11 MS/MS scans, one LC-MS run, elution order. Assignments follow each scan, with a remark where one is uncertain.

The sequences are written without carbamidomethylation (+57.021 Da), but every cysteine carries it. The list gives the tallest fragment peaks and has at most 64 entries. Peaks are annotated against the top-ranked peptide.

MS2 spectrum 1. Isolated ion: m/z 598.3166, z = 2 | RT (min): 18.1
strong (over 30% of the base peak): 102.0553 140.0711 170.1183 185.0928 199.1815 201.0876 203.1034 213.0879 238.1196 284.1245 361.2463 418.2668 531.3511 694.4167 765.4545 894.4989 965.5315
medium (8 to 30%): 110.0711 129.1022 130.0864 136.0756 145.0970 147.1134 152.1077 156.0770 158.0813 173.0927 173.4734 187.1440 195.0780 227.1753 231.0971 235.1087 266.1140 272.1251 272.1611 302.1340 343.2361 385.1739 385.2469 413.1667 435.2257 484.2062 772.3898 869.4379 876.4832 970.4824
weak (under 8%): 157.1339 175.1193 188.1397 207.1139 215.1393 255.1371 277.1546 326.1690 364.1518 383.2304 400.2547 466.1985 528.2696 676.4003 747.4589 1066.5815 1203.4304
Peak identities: 102.06: a1, 129.10: y1-H2O, 130.09: y1-NH3, 136.08: imm Y, 145.10: TA-CO internal, 147.11: y1, 173.09: TA internal, 201.09: AE internal, 203.10: a2, 207.11: AY-CO internal, 213.09: b2-H2O, 231.10: b2, 235.11: AY internal, 272.13: AEA internal, 272.16: GK[+86.0368] internal, 277.15: YL internal, 284.12: b3-H2O, 302.13: b3, 343.24: y2-H2O, 361.25: y2, 364.15: EAY internal, 383.23: y6 2+, 385.25: LGK[+86.0368] internal, 400.25: y3-H2O, 413.17: b4-H2O, 418.27: y3, 484.21: b5-H2O, 531.35: y4, 694.42: y5, 765.45: y6, 876.48: y7-H2O, 894.50: y7, 965.53: y8, 1066.58: y9
Best hit: ETAEAYLGK[+86.0368]K (90%)
Share of listed intensity explained: 65%

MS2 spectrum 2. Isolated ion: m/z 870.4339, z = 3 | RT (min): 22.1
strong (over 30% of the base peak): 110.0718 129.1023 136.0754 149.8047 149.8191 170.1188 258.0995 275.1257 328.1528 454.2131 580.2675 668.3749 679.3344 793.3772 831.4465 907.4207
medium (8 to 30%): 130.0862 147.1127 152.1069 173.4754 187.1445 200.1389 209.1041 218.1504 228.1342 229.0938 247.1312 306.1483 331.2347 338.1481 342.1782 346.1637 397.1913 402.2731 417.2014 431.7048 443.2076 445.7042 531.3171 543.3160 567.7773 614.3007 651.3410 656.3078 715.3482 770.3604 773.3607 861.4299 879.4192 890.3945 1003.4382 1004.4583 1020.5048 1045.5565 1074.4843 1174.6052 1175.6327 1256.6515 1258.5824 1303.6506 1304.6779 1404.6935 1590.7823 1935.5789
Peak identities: 110.07: imm H, 129.10: y1-H2O, 130.09: y1-NH3, 136.08: imm Y, 147.11: y1, 200.14: y2-H2O, 209.10: b4 2+, 218.15: y2, 228.13: NL internal, 229.09: NN internal, 247.13: a2, 275.13: b2, 306.15: AAY internal, 328.15: b3-H2O, 331.23: y3, 338.15: HEA internal, 342.18: NNL internal, 346.16: b3, 397.19: b7 2+, 402.27: y4, 417.20: b4, 443.21: HAAY internal, 445.70: b8-NH3 2+, 454.21: b8 2+, 531.32: y5, 567.78: b10 2+, 580.27: b5, 651.34: a6, 668.37: y6, 679.33: b6, 793.38: b7, 831.45: y7, 879.42: a8, 890.39: b8-NH3, 907.42: b8, 1020.50: b9, 1174.61: y9, 1303.65: y10, 1404.69: y11
Best hit: HHAAYVNNLNATEEK[+86.0368]YHEALAK (90%)
Share of listed intensity explained: 70%

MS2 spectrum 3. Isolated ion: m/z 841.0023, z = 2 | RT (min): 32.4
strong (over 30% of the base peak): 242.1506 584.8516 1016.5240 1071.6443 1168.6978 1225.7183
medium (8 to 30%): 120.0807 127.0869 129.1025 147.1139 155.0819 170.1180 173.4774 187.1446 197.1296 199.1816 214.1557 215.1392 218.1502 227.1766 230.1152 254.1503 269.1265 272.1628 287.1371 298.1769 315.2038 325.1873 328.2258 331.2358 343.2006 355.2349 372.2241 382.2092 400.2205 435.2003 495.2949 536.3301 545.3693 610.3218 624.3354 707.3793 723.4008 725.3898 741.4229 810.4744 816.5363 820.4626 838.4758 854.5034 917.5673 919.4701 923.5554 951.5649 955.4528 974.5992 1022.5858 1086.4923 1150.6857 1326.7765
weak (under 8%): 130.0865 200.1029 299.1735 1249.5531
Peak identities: 127.09: GP-CO internal, 129.10: y1-H2O, 130.09: y1-NH3, 147.11: y1, 155.08: GP internal, 187.14: LT-CO internal, 197.13: LT-H2O internal, 199.18: IL-CO internal, 214.16: a3, 215.14: LT internal, 218.15: y2, 227.18: IL internal, 242.15: b3, 272.16: GK[+86.0368] internal, 328.23: ILT internal, 331.24: y3, 355.23: b4, 495.29: b6-H2O, 536.33: y10 2+, 545.37: y5, 584.85: y11 2+, 624.34: PPGTGK[+86.0368] internal, 917.57: y8, 974.60: y9, 1071.64: y10, 1150.69: y11-H2O, 1168.70: y11, 1225.72: y12, 1326.78: y13
Best hit: GAILTGPPGTGK[+86.0368]TLLAK (90%)
Share of listed intensity explained: 61%

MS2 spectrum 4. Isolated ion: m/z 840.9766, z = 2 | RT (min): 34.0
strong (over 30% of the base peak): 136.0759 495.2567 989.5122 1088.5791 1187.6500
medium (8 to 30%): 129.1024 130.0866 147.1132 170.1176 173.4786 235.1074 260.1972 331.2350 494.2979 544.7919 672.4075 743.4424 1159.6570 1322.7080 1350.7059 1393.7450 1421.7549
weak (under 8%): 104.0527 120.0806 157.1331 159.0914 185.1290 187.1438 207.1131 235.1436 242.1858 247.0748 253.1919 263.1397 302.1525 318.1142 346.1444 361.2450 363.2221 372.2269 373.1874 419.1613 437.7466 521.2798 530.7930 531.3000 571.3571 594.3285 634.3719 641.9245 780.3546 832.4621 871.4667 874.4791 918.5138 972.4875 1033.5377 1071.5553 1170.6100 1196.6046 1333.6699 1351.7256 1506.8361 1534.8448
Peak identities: 104.05: imm M, 129.10: y1-H2O, 130.09: y1-NH3, 136.08: imm Y, 147.11: y1, 157.13: AL-CO internal, 185.13: AL internal, 207.11: YA-CO internal, 235.11: YA internal, 235.14: VY-CO internal, 242.19: y2-H2O, 247.07: MD internal, 260.20: y2, 263.14: VY internal, 318.11: AMD internal, 331.24: y3, 346.14: MDV internal, 419.16: TAMD internal, 437.75: b7 2+, 494.30: y4, 495.26: b8 2+, 544.79: b9 2+, 571.36: b4, 594.33: b10 2+, 672.41: b5, 743.44: b6, 832.46: prec-NH3 2+, 874.48: b7, 972.49: b8-NH3, 989.51: b8, 1071.56: b9-NH3, 1088.58: b9, 1159.66: a10, 1170.61: b10-NH3, 1187.65: b10, 1322.71: a11, 1350.71: b11, 1393.75: a12, 1421.75: b12, 1506.84: y13-H2O, 1534.84: b13
Best hit: RK[+86.0368]TVTAMDVVYALK (90%)
Share of listed intensity explained: 85%

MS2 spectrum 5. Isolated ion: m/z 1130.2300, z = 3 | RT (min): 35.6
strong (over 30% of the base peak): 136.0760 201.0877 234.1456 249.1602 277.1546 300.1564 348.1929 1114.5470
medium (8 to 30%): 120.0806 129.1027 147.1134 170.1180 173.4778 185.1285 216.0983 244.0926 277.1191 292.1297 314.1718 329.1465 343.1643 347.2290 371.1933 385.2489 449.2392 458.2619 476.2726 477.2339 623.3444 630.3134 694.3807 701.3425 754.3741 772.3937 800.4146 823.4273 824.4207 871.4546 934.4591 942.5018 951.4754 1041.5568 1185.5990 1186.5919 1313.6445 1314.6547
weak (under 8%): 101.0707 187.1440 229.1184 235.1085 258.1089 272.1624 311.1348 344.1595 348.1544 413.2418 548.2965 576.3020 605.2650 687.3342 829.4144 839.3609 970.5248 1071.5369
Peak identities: 101.07: imm Q, 120.08: imm F, 129.10: y1-H2O, 136.08: imm Y, 147.11: y1, 185.13: LA internal, 201.09: AE internal, 216.10: QS internal, 229.12: EV internal, 234.15: y2, 235.11: AY internal, 244.09: DQ internal, 249.16: a2, 258.11: QE internal, 277.12: FE internal, 277.15: b2, 292.13: YQ internal, 300.16: AEV internal, 311.13: QEA-H2O internal, 314.17: LAE internal, 329.15: QEA internal, 343.16: VDQ internal, 344.16: QSQ internal, 347.23: y3, 348.15: EAF internal, 348.19: b3, 371.19: AEVA internal, 413.24: LAEV internal, 449.24: a4, 458.26: y4-H2O, 476.27: y4, 477.23: b4, 576.30: b5, 623.34: y5, 694.38: y6, 800.41: b15-NH3 2+, 823.43: y7, 934.46: y8-NH3, 951.48: y8, 1114.55: y9, 1185.60: y10, 1186.59: y10 M+1, 1313.64: y11, 1314.65: y11 M+1
Best hit: YLAEVAAGDDK[+86.0368]KGIVDQSQQAYQEAFEISK isolated at M+1 (40%); or YLAEVAAGDDKK[+86.0368]GIVDQSQQAYQEAFEISK isolated at M+1 (30%)

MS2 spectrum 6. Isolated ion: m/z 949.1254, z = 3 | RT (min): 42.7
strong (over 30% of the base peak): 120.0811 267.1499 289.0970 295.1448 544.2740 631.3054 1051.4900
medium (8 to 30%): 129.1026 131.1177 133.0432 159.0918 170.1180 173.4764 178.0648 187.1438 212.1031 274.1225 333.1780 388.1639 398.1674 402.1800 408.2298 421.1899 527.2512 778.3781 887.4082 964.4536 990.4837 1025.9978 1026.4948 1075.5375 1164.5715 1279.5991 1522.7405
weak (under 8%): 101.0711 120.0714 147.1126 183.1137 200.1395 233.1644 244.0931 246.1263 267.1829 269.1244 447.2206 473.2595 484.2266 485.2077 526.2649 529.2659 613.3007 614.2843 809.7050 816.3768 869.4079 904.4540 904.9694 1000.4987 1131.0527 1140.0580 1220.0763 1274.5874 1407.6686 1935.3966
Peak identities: 101.07: imm Q, 120.08: imm F, 129.10: y1-H2O, 133.04: imm C(cam), 147.11: y1, 159.09: imm W, 212.10: PN internal, 244.09: AGD internal, 246.13: LC-CO internal, 267.15: a2, 269.12: PNG internal, 274.12: LC internal, 289.10: CQ internal, 295.14: b2, 333.18: y3, 388.16: CQV internal, 398.17: PNGE internal, 402.18: LCQ internal, 408.23: b3, 421.19: FLC internal, 447.22: y4, 526.26: y5-H2O, 527.25: y5-NH3, 544.27: y5, 613.30: y6-H2O, 614.28: y6-NH3, 631.31: y6, 778.38: y7, 904.45: y15 2+, 964.45: y8, 990.48: y17 2+, 1026.00: y18 2+, 1026.49: y18 2+ M+1, 1051.49: y9, 1075.54: y19 2+, 1131.05: y20-NH3 2+, 1164.57: y10, 1279.60: y11, 1522.74: y13
Best hit: FFLCQVAGDAK[+86.0368]DKDISWFSPNGEK (75%); or FFLCQVAGDAKDK[+86.0368]DISWFSPNGEK (15%)

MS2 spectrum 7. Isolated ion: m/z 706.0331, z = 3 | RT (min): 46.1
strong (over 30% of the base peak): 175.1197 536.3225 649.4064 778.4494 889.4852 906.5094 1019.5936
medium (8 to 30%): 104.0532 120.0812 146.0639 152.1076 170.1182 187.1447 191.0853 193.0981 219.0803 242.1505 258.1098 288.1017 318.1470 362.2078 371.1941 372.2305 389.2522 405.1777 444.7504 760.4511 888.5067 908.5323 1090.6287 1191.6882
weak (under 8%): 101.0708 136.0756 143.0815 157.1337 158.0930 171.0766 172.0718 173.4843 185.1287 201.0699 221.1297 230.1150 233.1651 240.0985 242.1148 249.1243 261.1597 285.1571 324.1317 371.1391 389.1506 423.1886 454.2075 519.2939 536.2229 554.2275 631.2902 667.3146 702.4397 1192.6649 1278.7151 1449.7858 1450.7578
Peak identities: 101.07: imm Q, 104.05: imm M, 120.08: imm F, 157.13: AI-CO internal, 158.09: y1-NH3, 172.07: GN internal, 175.12: y1, 185.13: AI internal, 191.09: a2, 201.07: b2-H2O, 219.08: b2, 221.13: TF-CO internal, 230.12: QE-CO internal, 233.17: FI-CO internal, 240.10: QE-H2O internal, 242.15: IQ internal, 249.12: TF internal, 258.11: QE internal, 261.16: FI internal, 285.16: IGN internal, 288.10: b3-H2O, 362.21: FK[+86.0368] internal, 371.19: IQE internal, 389.15: b4-H2O, 389.25: y2, 423.19: SSTF internal, 444.75: y6-H2O 2+, 519.29: y3-NH3, 536.22: b5-H2O, 536.32: y3, 554.23: b5, 649.41: y4, 667.31: b6, 778.45: y5, 889.49: y6-NH3, 906.51: y6, 1019.59: y7, 1090.63: y8, 1191.69: y9, 1278.72: y10, 1449.79: y12
Best hit: MSSTFIGNSTAIQELFK[+86.0368]R (90%)
Share of listed intensity explained: 81%

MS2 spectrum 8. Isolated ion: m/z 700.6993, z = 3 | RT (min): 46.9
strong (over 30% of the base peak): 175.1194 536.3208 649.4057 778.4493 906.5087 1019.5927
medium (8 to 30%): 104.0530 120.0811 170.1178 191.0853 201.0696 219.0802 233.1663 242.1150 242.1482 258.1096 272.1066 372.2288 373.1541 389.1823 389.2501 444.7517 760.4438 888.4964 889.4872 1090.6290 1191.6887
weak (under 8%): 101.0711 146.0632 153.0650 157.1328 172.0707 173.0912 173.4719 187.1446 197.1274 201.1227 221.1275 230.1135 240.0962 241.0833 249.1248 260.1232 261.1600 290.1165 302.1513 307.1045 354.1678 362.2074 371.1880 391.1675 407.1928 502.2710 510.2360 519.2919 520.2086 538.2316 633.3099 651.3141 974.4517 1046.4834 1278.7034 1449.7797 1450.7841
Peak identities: 101.07: imm Q, 104.05: imm M, 120.08: imm F, 172.07: GN internal, 173.09: AT internal, 175.12: y1, 191.09: a2, 201.07: b2-H2O, 219.08: b2, 221.13: TF-CO internal, 230.11: QE-CO internal, 233.17: FI-CO internal, 242.12: SAT-H2O internal, 249.12: TF internal, 258.11: QE internal, 260.12: SAT internal, 261.16: FI internal, 272.11: b3-H2O, 290.12: b3, 362.21: FK[+86.0368] internal, 372.23: y2-NH3, 373.15: b4-H2O, 389.25: y2, 391.17: b4, 407.19: SATF internal, 444.75: y6-H2O 2+, 510.24: a5, 519.29: y3-NH3, 536.32: y3, 538.23: b5, 633.31: b6-H2O, 649.41: y4, 651.31: b6, 760.44: y5-H2O, 778.45: y5, 888.50: y6-H2O, 889.49: y6-NH3, 906.51: y6, 1019.59: y7, 1090.63: y8, 1191.69: y9, 1278.70: y10, 1449.78: y12, 1450.78: y12 M+1
Best hit: MSATFIGNSTAIQELFK[+86.0368]R (90%)
Share of listed intensity explained: 85%

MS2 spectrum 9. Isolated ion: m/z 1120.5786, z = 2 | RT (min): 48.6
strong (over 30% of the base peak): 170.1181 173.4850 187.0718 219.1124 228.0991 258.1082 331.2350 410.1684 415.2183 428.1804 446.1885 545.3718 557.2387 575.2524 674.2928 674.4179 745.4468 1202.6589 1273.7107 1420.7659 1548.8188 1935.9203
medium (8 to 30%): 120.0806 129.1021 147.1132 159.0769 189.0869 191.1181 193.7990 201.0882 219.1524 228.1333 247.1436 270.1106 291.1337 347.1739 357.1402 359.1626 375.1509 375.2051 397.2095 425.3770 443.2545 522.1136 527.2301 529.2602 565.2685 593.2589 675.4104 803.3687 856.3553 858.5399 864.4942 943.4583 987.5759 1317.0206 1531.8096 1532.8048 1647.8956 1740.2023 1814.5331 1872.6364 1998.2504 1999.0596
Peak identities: 120.08: imm F, 129.10: y1-H2O, 147.11: y1, 159.08: TG internal, 187.07: GE internal, 189.09: b2, 191.12: AF-CO internal, 201.09: EA internal, 219.11: AF internal, 228.10: b3-H2O, 228.13: VQ internal, 247.14: FV internal, 258.11: QE internal, 331.24: y3, 347.17: QFA internal, 357.14: b4-H2O, 375.15: b4, 375.21: FVQ internal, 397.21: AEK[+86.0368]-H2O internal, 415.22: AEK[+86.0368] internal, 428.18: b5-H2O, 446.19: b5, 545.37: y4, 575.25: b6-H2O, 593.26: b6, 674.42: y5, 745.45: y6, 803.37: b8-NH3, 858.54: y7, 987.58: y8, 1202.66: y10, 1273.71: y11, 1420.77: y12, 1531.81: y13-NH3, 1532.80: y13-NH3 M+1, 1548.82: y13, 1647.90: y14
Best hit: STGEAFVQFASQEIAEK[+86.0368]ALK (90%)
Share of listed intensity explained: 64%

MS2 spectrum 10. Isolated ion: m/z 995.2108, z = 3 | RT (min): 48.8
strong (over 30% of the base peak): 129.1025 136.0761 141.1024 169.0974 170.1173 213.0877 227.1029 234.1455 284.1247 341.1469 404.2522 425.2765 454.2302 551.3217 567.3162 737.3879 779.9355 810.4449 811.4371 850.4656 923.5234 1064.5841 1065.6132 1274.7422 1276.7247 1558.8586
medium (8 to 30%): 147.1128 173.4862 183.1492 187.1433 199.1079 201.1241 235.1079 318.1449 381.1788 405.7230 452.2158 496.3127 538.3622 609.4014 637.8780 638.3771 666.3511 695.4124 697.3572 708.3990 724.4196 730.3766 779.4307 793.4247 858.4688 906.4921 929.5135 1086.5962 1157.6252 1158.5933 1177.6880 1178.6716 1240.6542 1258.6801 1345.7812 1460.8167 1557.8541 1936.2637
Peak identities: 129.10: y1-H2O, 136.08: imm Y, 141.10: PA-CO internal, 147.11: y1, 169.10: PA internal, 199.11: TP internal, 201.12: a2, 213.09: PD internal, 227.10: PE internal, 234.15: y2, 235.11: YA internal, 284.12: APD internal, 341.15: PEN internal, 381.18: PAPD internal, 404.25: y4, 405.72: b7 2+, 425.28: PLK[+86.0368] internal, 452.22: PAPDA internal, 454.23: PENL internal, 496.31: APLK[+86.0368] internal, 538.36: PLK[+86.0368]I internal, 551.32: y5, 567.32: PENLL internal, 609.40: PLK[+86.0368]IA internal, 637.88: y11 2+, 638.38: y11 2+ M+1, 666.35: y6, 697.36: b6, 708.40: PDAPLK[+86.0368] internal, 730.38: PENLLY internal, 737.39: y7, 779.43: y14 2+, 779.94: y14 2+ M+1, 793.42: b7-NH3, 810.44: b7, 850.47: y8, 906.49: b8-NH3, 923.52: b8, 1064.58: y9, 1086.60: b9, 1157.63: b10, 1177.69: y10, 1240.65: b11-H2O, 1258.68: b11, 1274.74: y11, 1345.78: y12, 1460.82: y13, 1557.85: y14, 1558.86: y14 M+1
Best hit: DLKPENLLYATPAPDAPLK[+86.0368]IADFGLSK (90%)
Share of listed intensity explained: 82%

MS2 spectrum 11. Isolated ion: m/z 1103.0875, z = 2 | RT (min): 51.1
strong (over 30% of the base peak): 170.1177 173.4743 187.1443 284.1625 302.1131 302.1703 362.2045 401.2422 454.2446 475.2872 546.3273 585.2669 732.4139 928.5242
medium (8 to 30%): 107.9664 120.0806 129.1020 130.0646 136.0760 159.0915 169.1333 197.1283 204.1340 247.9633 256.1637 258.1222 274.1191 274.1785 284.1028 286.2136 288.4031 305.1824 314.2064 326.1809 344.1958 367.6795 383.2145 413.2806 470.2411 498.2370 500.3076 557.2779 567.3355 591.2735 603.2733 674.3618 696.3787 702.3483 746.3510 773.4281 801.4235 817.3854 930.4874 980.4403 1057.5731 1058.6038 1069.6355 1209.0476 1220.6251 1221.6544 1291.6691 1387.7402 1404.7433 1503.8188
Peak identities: 129.10: y1-H2O, 136.08: imm Y, 159.09: imm W, 169.13: PV-CO internal, 197.13: PV internal, 204.13: y2, 258.12: WA internal, 274.12: a2, 274.18: SK[+86.0368]-CO internal, 284.10: b2-H2O, 284.16: SK[+86.0368]-H2O internal, 286.21: K[+86.0368]V-CO internal, 302.11: b2, 302.17: SK[+86.0368] internal, 305.18: y3, 314.21: K[+86.0368]V internal, 344.20: y4-H2O, 362.20: y4, 401.24: SK[+86.0368]V internal, 454.24: PVWA internal, 475.29: y5, 500.31: SK[+86.0368]VV internal, 546.33: y6, 585.27: b4-H2O, 603.27: b4, 702.35: b5, 732.41: y7, 801.42: b6, 928.52: y9, 1057.57: y10, 1220.63: y11, 1291.67: y12, 1387.74: y13-NH3, 1404.74: y13, 1503.82: y14
Best hit: DWSK[+86.0368]VVLAYEPVWAIGTGK (90%)
Share of listed intensity explained: 66%

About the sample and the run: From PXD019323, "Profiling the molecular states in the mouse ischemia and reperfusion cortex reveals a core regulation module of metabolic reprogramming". Sample organism: Mus musculus. The study examines how lactate accumulating during the ischemia stage of ischemic stroke affects brain injury through protein lysine lactylation. Label-free proteome and lactylproteome profiling compared mouse ischemic cortex from sham mice, mice after 6 h ischemia, and mice after 1.5 h ischemia plus 24 h reperfusion, with three replicates per group. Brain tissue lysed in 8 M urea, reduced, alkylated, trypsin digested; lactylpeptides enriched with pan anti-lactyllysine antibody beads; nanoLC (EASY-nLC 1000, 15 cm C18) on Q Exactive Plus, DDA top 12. The digestion used trypsin. Acquisition details: instrument Q Exactive Plus, fragmentation HCD.